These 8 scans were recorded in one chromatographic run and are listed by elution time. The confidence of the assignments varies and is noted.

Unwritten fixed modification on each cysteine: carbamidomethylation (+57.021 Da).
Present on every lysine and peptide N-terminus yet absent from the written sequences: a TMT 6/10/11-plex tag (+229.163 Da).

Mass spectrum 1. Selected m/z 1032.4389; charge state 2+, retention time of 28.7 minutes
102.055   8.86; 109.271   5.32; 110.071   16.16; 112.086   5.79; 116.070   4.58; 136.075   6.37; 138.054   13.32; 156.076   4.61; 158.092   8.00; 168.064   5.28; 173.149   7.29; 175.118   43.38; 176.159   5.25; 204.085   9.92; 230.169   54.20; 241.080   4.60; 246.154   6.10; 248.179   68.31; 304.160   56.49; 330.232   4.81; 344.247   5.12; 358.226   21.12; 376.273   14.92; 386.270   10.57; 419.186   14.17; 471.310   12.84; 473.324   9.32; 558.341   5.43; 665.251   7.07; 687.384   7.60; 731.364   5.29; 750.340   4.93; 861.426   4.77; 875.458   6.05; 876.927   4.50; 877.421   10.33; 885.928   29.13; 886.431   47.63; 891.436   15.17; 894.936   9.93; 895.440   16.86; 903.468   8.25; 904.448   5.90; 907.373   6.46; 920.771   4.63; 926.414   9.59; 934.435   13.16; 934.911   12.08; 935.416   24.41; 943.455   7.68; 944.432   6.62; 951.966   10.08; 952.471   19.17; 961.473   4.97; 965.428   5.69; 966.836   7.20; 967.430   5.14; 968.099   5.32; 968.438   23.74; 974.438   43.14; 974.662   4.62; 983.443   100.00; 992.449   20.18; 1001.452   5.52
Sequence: QLSESES(ph)SLEMDDER
Conf.: possible, 50%
Alternatives: QLSESESS(ph)LEMDDER [possible, 40%]; QLSES(ph)ESSLEMDDER [unlikely, 5%]
Annotation (best match):
102.055   8.86 = imm(E); 109.271   5.32 = unassigned; 110.071   16.16 = unassigned; 112.086   5.79 = imm(R-NH3); 116.070   4.58 = unassigned; 136.075   6.37 = unassigned; 138.054   13.32 = unassigned; 156.076   4.61 = unassigned; 158.092   8.00 = y1-NH3; 168.064   5.28 = unassigned; 173.149   7.29 = unassigned; 175.118   43.38 = y1; 176.159   5.25 = unassigned; 204.085   9.92 = unassigned; 230.169   54.20 = tag ion; 241.080   4.60 = unassigned; 246.154   6.10 = unassigned; 248.179   68.31 = unassigned; 304.160   56.49 = y2; 330.232   4.81 = a1; 344.247   5.12 = unassigned; 358.226   21.12 = b1; 376.273   14.92 = unassigned; 386.270   10.57 = unassigned; 419.186   14.17 = y3; 471.310   12.84 = b2; 473.324   9.32 = unassigned; 558.341   5.43 = b3; 665.251   7.07 = y5; 687.384   7.60 = b4; 731.364   5.29 = unassigned; 750.340   4.93 = unassigned; 861.426   4.77 = unassigned; 875.458   6.05 = unassigned; 876.927   4.50 = unassigned; 877.421   10.33 = unassigned; 885.928   29.13 = unassigned; 886.431   47.63 = b6-NH3; 891.436   15.17 = unassigned; 894.936   9.93 = unassigned; 895.440   16.86 = unassigned; 903.468   8.25 = unassigned; 904.448   5.90 = unassigned; 907.373   6.46 = y7; 920.771   4.63 = unassigned; 926.414   9.59 = unassigned; 934.435   13.16 = unassigned; 934.911   12.08 = unassigned; 935.416   24.41 = unassigned; 943.455   7.68 = unassigned; 944.432   6.62 = unassigned; 951.966   10.08 = unassigned; 952.471   19.17 = unassigned; 961.473   4.97 = unassigned; 965.428   5.69 = unassigned; 966.836   7.20 = unassigned; 967.430   5.14 = unassigned; 968.099   5.32 = unassigned; 968.438   23.74 = unassigned; 974.438   43.14 = unassigned; 974.662   4.62 = unassigned; 983.443   100.00 = p-H3PO4++; 992.449   20.18 = unassigned; 1001.452   5.52 = unassigned

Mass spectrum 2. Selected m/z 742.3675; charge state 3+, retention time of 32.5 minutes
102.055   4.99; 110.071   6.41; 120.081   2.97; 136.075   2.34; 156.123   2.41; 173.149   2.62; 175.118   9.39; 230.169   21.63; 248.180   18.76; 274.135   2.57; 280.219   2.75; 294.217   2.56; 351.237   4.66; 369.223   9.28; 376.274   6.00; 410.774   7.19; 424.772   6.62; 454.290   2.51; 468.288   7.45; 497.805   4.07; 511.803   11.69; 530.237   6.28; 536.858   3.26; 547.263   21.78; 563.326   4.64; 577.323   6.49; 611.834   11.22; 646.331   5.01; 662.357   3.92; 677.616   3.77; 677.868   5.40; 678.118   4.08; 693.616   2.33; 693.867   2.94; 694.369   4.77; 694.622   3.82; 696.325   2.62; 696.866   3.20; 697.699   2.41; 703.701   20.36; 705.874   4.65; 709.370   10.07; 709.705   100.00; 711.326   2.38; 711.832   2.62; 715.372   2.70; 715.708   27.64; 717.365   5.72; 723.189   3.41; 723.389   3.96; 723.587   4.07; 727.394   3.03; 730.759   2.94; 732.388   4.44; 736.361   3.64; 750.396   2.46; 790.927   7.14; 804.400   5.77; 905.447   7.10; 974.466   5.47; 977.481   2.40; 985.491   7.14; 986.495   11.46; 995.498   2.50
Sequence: KNFSSMS(ph)TSAVPMGSR
Conf.: confident, 99%
Alternatives: n/a
Annotation:
102.055   4.99 = unassigned; 110.071   6.41 = unassigned; 120.081   2.97 = imm(F); 136.075   2.34 = unassigned; 156.123   2.41 = unassigned; 173.149   2.62 = unassigned; 175.118   9.39 = y1; 230.169   21.63 = tag ion; 248.180   18.76 = unassigned; 274.135   2.57 = y5++; 280.219   2.75 = unassigned; 294.217   2.56 = b1++; 351.237   4.66 = b2++; 369.223   9.28 = unassigned; 376.274   6.00 = unassigned; 410.774   7.19 = unassigned; 424.772   6.62 = b3++; 454.290   2.51 = unassigned; 468.288   7.45 = b4++; 497.805   4.07 = unassigned; 511.803   11.69 = b5++; 530.237   6.28 = y5-NH3; 536.858   3.26 = unassigned; 547.263   21.78 = y5; 563.326   4.64 = unassigned; 577.323   6.49 = b6++; 611.834   11.22 = b7-H3PO4++; 646.331   5.01 = y6; 662.357   3.92 = b8-H3PO4++; 677.616   3.77 = unassigned; 677.868   5.40 = unassigned; 678.118   4.08 = unassigned; 693.616   2.33 = unassigned; 693.867   2.94 = unassigned; 694.369   4.77 = unassigned; 694.622   3.82 = unassigned; 696.325   2.62 = unassigned; 696.866   3.20 = unassigned; 697.699   2.41 = unassigned; 703.701   20.36 = unassigned; 705.874   4.65 = b9-H3PO4++; 709.370   10.07 = unassigned; 709.705   100.00 = p-H3PO4+++; 711.326   2.38 = unassigned; 711.832   2.62 = unassigned; 715.372   2.70 = unassigned; 715.708   27.64 = unassigned; 717.365   5.72 = y7; 723.189   3.41 = unassigned; 723.389   3.96 = unassigned; 723.587   4.07 = unassigned; 727.394   3.03 = unassigned; 730.759   2.94 = unassigned; 732.388   4.44 = unassigned; 736.361   3.64 = p-H2O+++; 750.396   2.46 = unassigned; 790.927   7.14 = b11-H3PO4++; 804.400   5.77 = y8; 905.447   7.10 = y9; 974.466   5.47 = y10-H3PO4; 977.481   2.40 = unassigned; 985.491   7.14 = unassigned; 986.495   11.46 = unassigned; 995.498   2.50 = unassigned

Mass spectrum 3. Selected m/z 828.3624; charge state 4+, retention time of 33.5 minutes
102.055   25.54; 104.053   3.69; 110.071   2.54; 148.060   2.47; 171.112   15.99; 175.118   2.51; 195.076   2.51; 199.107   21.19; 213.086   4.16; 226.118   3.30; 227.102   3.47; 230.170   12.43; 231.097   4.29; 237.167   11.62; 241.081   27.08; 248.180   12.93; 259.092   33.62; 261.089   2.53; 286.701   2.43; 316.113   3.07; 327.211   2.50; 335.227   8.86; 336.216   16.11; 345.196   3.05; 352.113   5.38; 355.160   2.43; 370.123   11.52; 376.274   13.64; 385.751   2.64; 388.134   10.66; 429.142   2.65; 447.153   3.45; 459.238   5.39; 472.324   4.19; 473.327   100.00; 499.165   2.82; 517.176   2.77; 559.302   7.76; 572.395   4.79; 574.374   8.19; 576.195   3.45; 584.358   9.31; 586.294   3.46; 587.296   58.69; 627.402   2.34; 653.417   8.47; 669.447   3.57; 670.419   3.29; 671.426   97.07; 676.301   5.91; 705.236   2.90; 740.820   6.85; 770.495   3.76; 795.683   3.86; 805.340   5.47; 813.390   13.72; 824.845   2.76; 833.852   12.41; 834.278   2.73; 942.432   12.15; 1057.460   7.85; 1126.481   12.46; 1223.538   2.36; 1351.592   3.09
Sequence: DGGQPEEDS(ph)PQEEGMEEEEEVPTPK
Conf.: confident, 99%
Alternatives: n/a
Annotation:
102.055   25.54 = imm(E); 104.053   3.69 = imm(M); 110.071   2.54 = unassigned; 148.060   2.47 = unassigned; 171.112   15.99 = int. PT-CO; 175.118   2.51 = unassigned; 195.076   2.51 = unassigned; 199.107   21.19 = int. PT; 213.086   4.16 = unassigned; 226.118   3.30 = int. QP; 227.102   3.47 = int. PE; 230.170   12.43 = tag ion; 231.097   4.29 = int. EE-CO; 237.167   11.62 = y2++; 241.081   27.08 = int. EE-H2O; 248.180   12.93 = unassigned; 259.092   33.62 = int. EE; 261.089   2.53 = int. ME; 286.701   2.43 = unassigned; 316.113   3.07 = int. EEG; 327.211   2.50 = y4-H2O++; 335.227   8.86 = unassigned; 336.216   16.11 = y4++; 345.196   3.05 = b1; 352.113   5.38 = unassigned; 355.160   2.43 = int. QPE; 370.123   11.52 = int. EEE-H2O; 376.274   13.64 = y1; 385.751   2.64 = y5++; 388.134   10.66 = int. EEE; 429.142   2.65 = unassigned; 447.153   3.45 = int. EEGM; 459.238   5.39 = b3; 472.324   4.19 = unassigned; 473.327   100.00 = y2; 499.165   2.82 = unassigned; 517.176   2.77 = int. EEEE; 559.302   7.76 = a4; 572.395   4.79 = unassigned; 574.374   8.19 = y3; 576.195   3.45 = unassigned; 584.358   9.31 = unassigned; 586.294   3.46 = unassigned; 587.296   58.69 = b4; 627.402   2.34 = unassigned; 653.417   8.47 = y4-H2O; 669.447   3.57 = unassigned; 670.419   3.29 = unassigned; 671.426   97.07 = y4; 676.301   5.91 = unassigned; 705.236   2.90 = unassigned; 740.820   6.85 = unassigned; 770.495   3.76 = y5; 795.683   3.86 = unassigned; 805.340   5.47 = unassigned; 813.390   13.72 = b6; 824.845   2.76 = unassigned; 833.852   12.41 = unassigned; 834.278   2.73 = unassigned; 942.432   12.15 = b7; 1057.460   7.85 = b8; 1126.481   12.46 = b9-H3PO4; 1223.538   2.36 = b10-H3PO4; 1351.592   3.09 = b11-H3PO4

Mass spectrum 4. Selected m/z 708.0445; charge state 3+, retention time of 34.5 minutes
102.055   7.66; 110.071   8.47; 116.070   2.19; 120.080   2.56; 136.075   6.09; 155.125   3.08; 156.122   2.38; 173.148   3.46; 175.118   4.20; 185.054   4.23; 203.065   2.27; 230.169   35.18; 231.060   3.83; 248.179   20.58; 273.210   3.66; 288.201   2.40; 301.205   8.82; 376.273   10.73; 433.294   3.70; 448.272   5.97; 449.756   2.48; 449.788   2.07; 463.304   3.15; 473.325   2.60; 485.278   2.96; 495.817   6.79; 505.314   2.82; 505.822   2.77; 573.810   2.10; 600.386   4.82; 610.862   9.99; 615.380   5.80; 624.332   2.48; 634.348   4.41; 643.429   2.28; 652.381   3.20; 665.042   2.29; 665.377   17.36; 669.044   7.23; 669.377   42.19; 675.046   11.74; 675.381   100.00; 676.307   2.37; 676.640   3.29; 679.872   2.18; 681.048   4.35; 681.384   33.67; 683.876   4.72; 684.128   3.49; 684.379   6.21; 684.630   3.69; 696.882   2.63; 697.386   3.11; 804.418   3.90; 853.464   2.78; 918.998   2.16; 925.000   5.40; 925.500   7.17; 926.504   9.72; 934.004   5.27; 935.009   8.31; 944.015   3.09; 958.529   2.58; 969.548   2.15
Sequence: AFWST(ph)TEKQEK
Conf.: likely, 70%
Alternatives: AFWS(ph)TTEKQEK [unlikely, 20%]
Annotation (best match):
102.055   7.66 = imm(E); 110.071   8.47 = unassigned; 116.070   2.19 = unassigned; 120.080   2.56 = imm(F); 136.075   6.09 = unassigned; 155.125   3.08 = unassigned; 156.122   2.38 = unassigned; 173.148   3.46 = unassigned; 175.118   4.20 = unassigned; 185.054   4.23 = unassigned; 203.065   2.27 = unassigned; 230.169   35.18 = tag ion; 231.060   3.83 = unassigned; 248.179   20.58 = unassigned; 273.210   3.66 = a1; 288.201   2.40 = unassigned; 301.205   8.82 = b1; 376.273   10.73 = y1; 433.294   3.70 = unassigned; 448.272   5.97 = b2; 449.756   2.48 = unassigned; 449.788   2.07 = unassigned; 463.304   3.15 = unassigned; 473.325   2.60 = unassigned; 485.278   2.96 = unassigned; 495.817   6.79 = y4++; 505.314   2.82 = y2; 505.822   2.77 = unassigned; 573.810   2.10 = unassigned; 600.386   4.82 = unassigned; 610.862   9.99 = y6++; 615.380   5.80 = unassigned; 624.332   2.48 = unassigned; 634.348   4.41 = b3; 643.429   2.28 = unassigned; 652.381   3.20 = y7-H3PO4++; 665.042   2.29 = unassigned; 665.377   17.36 = unassigned; 669.044   7.23 = unassigned; 669.377   42.19 = unassigned; 675.046   11.74 = unassigned; 675.381   100.00 = p-H3PO4+++; 676.307   2.37 = unassigned; 676.640   3.29 = unassigned; 679.872   2.18 = unassigned; 681.048   4.35 = unassigned; 681.384   33.67 = unassigned; 683.876   4.72 = unassigned; 684.128   3.49 = unassigned; 684.379   6.21 = unassigned; 684.630   3.69 = unassigned; 696.882   2.63 = unassigned; 697.386   3.11 = unassigned; 804.418   3.90 = b5-H3PO4; 853.464   2.78 = unassigned; 918.998   2.16 = unassigned; 925.000   5.40 = unassigned; 925.500   7.17 = unassigned; 926.504   9.72 = unassigned; 934.004   5.27 = unassigned; 935.009   8.31 = unassigned; 944.015   3.09 = unassigned; 958.529   2.58 = unassigned; 969.548   2.15 = unassigned

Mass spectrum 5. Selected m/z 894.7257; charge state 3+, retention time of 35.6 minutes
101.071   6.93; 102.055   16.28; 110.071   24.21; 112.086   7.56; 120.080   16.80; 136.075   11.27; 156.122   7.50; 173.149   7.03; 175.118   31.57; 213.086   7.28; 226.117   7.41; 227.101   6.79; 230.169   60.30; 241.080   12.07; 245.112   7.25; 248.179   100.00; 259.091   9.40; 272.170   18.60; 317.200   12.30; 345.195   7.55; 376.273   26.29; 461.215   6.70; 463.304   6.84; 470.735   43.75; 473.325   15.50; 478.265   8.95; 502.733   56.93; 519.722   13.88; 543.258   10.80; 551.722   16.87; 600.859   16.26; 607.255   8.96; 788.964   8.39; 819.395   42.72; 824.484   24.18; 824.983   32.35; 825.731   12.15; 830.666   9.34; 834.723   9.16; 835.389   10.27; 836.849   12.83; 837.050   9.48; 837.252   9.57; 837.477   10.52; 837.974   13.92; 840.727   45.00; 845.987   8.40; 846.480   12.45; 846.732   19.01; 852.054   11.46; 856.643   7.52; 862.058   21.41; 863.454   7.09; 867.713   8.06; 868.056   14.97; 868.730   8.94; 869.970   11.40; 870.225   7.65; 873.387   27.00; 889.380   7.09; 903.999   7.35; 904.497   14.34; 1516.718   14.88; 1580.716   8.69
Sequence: DM(ox)DASRT(ph)PLSEAEFEEIM(ox)NR
Conf.: probable, 85%
Alternatives: n/a
Annotation:
101.071   6.93 = unassigned; 102.055   16.28 = imm(E); 110.071   24.21 = unassigned; 112.086   7.56 = imm(R-NH3); 120.080   16.80 = imm(F); 136.075   11.27 = unassigned; 156.122   7.50 = unassigned; 173.149   7.03 = unassigned; 175.118   31.57 = y1; 213.086   7.28 = unassigned; 226.117   7.41 = unassigned; 227.101   6.79 = unassigned; 230.169   60.30 = tag ion; 241.080   12.07 = unassigned; 245.112   7.25 = unassigned; 248.179   100.00 = unassigned; 259.091   9.40 = unassigned; 272.170   18.60 = unassigned; 317.200   12.30 = a1; 345.195   7.55 = b1; 376.273   26.29 = unassigned; 461.215   6.70 = b6++; 463.304   6.84 = unassigned; 470.735   43.75 = unassigned; 473.325   15.50 = unassigned; 478.265   8.95 = unassigned; 502.733   56.93 = b7-H3PO4++; 519.722   13.88 = unassigned; 543.258   10.80 = b3-CH4SO; 551.722   16.87 = b7++; 600.859   16.26 = unassigned; 607.255   8.96 = b3; 788.964   8.39 = unassigned; 819.395   42.72 = unassigned; 824.484   24.18 = unassigned; 824.983   32.35 = unassigned; 825.731   12.15 = unassigned; 830.666   9.34 = unassigned; 834.723   9.16 = unassigned; 835.389   10.27 = unassigned; 836.849   12.83 = unassigned; 837.050   9.48 = unassigned; 837.252   9.57 = unassigned; 837.477   10.52 = unassigned; 837.974   13.92 = unassigned; 840.727   45.00 = unassigned; 845.987   8.40 = unassigned; 846.480   12.45 = unassigned; 846.732   19.01 = unassigned; 852.054   11.46 = unassigned; 856.643   7.52 = unassigned; 862.058   21.41 = p-H3PO4+++; 863.454   7.09 = unassigned; 867.713   8.06 = unassigned; 868.056   14.97 = unassigned; 868.730   8.94 = unassigned; 869.970   11.40 = unassigned; 870.225   7.65 = unassigned; 873.387   27.00 = p-CH4SO+++; 889.380   7.09 = unassigned; 903.999   7.35 = unassigned; 904.497   14.34 = unassigned; 1516.718   14.88 = y13-CH4SO; 1580.716   8.69 = y13

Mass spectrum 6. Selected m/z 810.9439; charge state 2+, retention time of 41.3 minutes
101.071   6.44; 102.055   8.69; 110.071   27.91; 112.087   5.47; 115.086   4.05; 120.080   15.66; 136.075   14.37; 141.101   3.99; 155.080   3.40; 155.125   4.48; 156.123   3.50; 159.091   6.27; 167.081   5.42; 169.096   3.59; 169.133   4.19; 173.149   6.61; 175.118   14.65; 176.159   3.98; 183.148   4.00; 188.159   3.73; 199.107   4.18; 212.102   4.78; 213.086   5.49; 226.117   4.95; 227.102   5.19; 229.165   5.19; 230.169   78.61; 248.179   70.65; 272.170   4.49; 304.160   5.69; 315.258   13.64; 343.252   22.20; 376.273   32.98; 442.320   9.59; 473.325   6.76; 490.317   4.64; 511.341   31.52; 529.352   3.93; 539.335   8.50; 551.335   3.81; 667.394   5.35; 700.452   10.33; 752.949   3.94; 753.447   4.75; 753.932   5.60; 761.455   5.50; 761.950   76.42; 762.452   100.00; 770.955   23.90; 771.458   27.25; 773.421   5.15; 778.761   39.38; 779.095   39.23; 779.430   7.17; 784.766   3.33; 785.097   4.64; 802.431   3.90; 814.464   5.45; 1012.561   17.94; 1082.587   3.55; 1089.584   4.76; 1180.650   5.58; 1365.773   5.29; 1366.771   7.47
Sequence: IVS(ph)PTFQYK
Conf.: confident, 99%
Alternatives: n/a
Annotation:
101.071   6.44 = imm(Q); 102.055   8.69 = unassigned; 110.071   27.91 = unassigned; 112.087   5.47 = unassigned; 115.086   4.05 = unassigned; 120.080   15.66 = imm(F); 136.075   14.37 = imm(Y); 141.101   3.99 = unassigned; 155.080   3.40 = unassigned; 155.125   4.48 = unassigned; 156.123   3.50 = unassigned; 159.091   6.27 = unassigned; 167.081   5.42 = unassigned; 169.096   3.59 = unassigned; 169.133   4.19 = unassigned; 173.149   6.61 = unassigned; 175.118   14.65 = unassigned; 176.159   3.98 = unassigned; 183.148   4.00 = unassigned; 188.159   3.73 = unassigned; 199.107   4.18 = unassigned; 212.102   4.78 = unassigned; 213.086   5.49 = unassigned; 226.117   4.95 = unassigned; 227.102   5.19 = unassigned; 229.165   5.19 = unassigned; 230.169   78.61 = tag ion; 248.179   70.65 = unassigned; 272.170   4.49 = unassigned; 304.160   5.69 = unassigned; 315.258   13.64 = a1; 343.252   22.20 = b1; 376.273   32.98 = y1; 442.320   9.59 = b2; 473.325   6.76 = unassigned; 490.317   4.64 = unassigned; 511.341   31.52 = b3-H3PO4; 529.352   3.93 = unassigned; 539.335   8.50 = y2; 551.335   3.81 = unassigned; 667.394   5.35 = y3; 700.452   10.33 = unassigned; 752.949   3.94 = unassigned; 753.447   4.75 = unassigned; 753.932   5.60 = unassigned; 761.455   5.50 = unassigned; 761.950   76.42 = p-H3PO4++; 762.452   100.00 = p-H3PO4++ 13C; 770.955   23.90 = unassigned; 771.458   27.25 = unassigned; 773.421   5.15 = unassigned; 778.761   39.38 = unassigned; 779.095   39.23 = unassigned; 779.430   7.17 = unassigned; 784.766   3.33 = unassigned; 785.097   4.64 = unassigned; 802.431   3.90 = p-NH3++; 814.464   5.45 = y4; 1012.561   17.94 = y6; 1082.587   3.55 = unassigned; 1089.584   4.76 = unassigned; 1180.650   5.58 = y8-H3PO4; 1365.773   5.29 = unassigned; 1366.771   7.47 = unassigned

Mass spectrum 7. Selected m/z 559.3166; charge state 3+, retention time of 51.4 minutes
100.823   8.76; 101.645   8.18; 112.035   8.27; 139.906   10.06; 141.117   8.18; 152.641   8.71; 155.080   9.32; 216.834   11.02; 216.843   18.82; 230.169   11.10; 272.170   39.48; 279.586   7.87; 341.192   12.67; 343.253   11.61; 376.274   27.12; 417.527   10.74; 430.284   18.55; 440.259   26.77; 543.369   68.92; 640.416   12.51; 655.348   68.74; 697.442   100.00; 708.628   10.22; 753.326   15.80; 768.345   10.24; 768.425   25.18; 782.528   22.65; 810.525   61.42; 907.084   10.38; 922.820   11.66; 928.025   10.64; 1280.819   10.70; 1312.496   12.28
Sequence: LSLPGLLSQVS(ph)PR
Conf.: confident, 99%
Alternatives: n/a
Annotation:
100.823   8.76 = unassigned; 101.645   8.18 = unassigned; 112.035   8.27 = unassigned; 139.906   10.06 = unassigned; 141.117   8.18 = unassigned; 152.641   8.71 = unassigned; 155.080   9.32 = int. PG; 216.834   11.02 = unassigned; 216.843   18.82 = unassigned; 230.169   11.10 = tag ion; 272.170   39.48 = y2; 279.586   7.87 = unassigned; 341.192   12.67 = y3-H3PO4; 343.253   11.61 = b1; 376.274   27.12 = unassigned; 417.527   10.74 = unassigned; 430.284   18.55 = b2; 440.259   26.77 = y4-H3PO4; 543.369   68.92 = b3; 640.416   12.51 = b4; 655.348   68.74 = y6-H3PO4; 697.442   100.00 = b5; 708.628   10.22 = unassigned; 753.326   15.80 = y6; 768.345   10.24 = unassigned; 768.425   25.18 = unassigned; 782.528   22.65 = a6; 810.525   61.42 = b6; 907.084   10.38 = unassigned; 922.820   11.66 = unassigned; 928.025   10.64 = unassigned; 1280.819   10.70 = unassigned; 1312.496   12.28 = unassigned

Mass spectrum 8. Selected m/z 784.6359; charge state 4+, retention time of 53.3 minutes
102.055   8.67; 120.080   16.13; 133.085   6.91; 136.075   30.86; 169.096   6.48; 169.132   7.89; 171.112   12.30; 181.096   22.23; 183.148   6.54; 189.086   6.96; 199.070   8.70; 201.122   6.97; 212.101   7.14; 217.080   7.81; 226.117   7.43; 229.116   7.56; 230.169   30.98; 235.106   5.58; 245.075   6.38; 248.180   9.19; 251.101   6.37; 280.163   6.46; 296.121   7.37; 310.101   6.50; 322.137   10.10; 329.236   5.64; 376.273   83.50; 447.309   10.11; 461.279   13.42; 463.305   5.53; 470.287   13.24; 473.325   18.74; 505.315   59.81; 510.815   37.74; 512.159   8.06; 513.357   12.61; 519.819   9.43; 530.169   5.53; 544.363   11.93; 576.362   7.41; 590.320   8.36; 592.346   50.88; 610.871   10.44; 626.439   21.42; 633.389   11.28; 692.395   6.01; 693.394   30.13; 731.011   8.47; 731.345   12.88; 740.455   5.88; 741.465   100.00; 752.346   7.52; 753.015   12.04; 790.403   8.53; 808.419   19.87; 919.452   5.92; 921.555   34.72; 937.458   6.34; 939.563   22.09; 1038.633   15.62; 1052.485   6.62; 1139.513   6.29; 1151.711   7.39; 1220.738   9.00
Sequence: VLALDPTVLS(ph)YAVESESDEDTSEK
Conf.: probable, 85%
Alternatives: VLALDPTVLSYAVES(ph)ESDEDTSEK [unlikely, 10%]
Annotation (best match):
102.055   8.67 = imm(E); 120.080   16.13 = unassigned; 133.085   6.91 = unassigned; 136.075   30.86 = imm(Y); 169.096   6.48 = unassigned; 169.132   7.89 = unassigned; 171.112   12.30 = int. AV; 181.096   22.23 = unassigned; 183.148   6.54 = unassigned; 189.086   6.96 = int. TS; 199.070   8.70 = int. ES-H2O; 201.122   6.97 = int. TV; 212.101   7.14 = unassigned; 217.080   7.81 = int. ES; 226.117   7.43 = unassigned; 229.116   7.56 = int. LD; 230.169   30.98 = tag ion; 235.106   5.58 = int. YA; 245.075   6.38 = int. DE; 248.180   9.19 = unassigned; 251.101   6.37 = unassigned; 280.163   6.46 = unassigned; 296.121   7.37 = unassigned; 310.101   6.50 = unassigned; 322.137   10.10 = unassigned; 329.236   5.64 = b1; 376.273   83.50 = y1; 447.309   10.11 = unassigned; 461.279   13.42 = unassigned; 463.305   5.53 = unassigned; 470.287   13.24 = unassigned; 473.325   18.74 = unassigned; 505.315   59.81 = y2; 510.815   37.74 = unassigned; 512.159   8.06 = unassigned; 513.357   12.61 = b3; 519.819   9.43 = unassigned; 530.169   5.53 = unassigned; 544.363   11.93 = unassigned; 576.362   7.41 = unassigned; 590.320   8.36 = unassigned; 592.346   50.88 = y3; 610.871   10.44 = unassigned; 626.439   21.42 = b4; 633.389   11.28 = unassigned; 692.395   6.01 = unassigned; 693.394   30.13 = y4; 731.011   8.47 = unassigned; 731.345   12.88 = unassigned; 740.455   5.88 = unassigned; 741.465   100.00 = b5; 752.346   7.52 = unassigned; 753.015   12.04 = unassigned; 790.403   8.53 = y5-H2O; 808.419   19.87 = y5; 919.452   5.92 = y6-H2O; 921.555   34.72 = b7-H2O; 937.458   6.34 = y6; 939.563   22.09 = b7; 1038.633   15.62 = b8; 1052.485   6.62 = y7; 1139.513   6.29 = y8; 1151.711   7.39 = b9; 1220.738   9.00 = b10-H3PO4

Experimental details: Taxon: Danio rerio. The study asks how loss of the fatty acid elongase elovl6 rewires lipid and glucose metabolism in zebrafish liver. Livers of wild-type and elovl6 knockout fish (three fish pooled per sample, three samples per genotype) were analysed by transcriptomics, TMT proteomics and TMT phosphoproteomics. These runs are high-pH fractions of one TMT-labelled, phosphopeptide-enriched pool holding both genotypes. Experimental condition: material: liver; extract: IMAC phosphopeptide enrichment; tmt mix: wild type and elovl6 knockout livers. Proteolytic enzyme: trypsin. Instrument: Q Exactive Plus, HCD.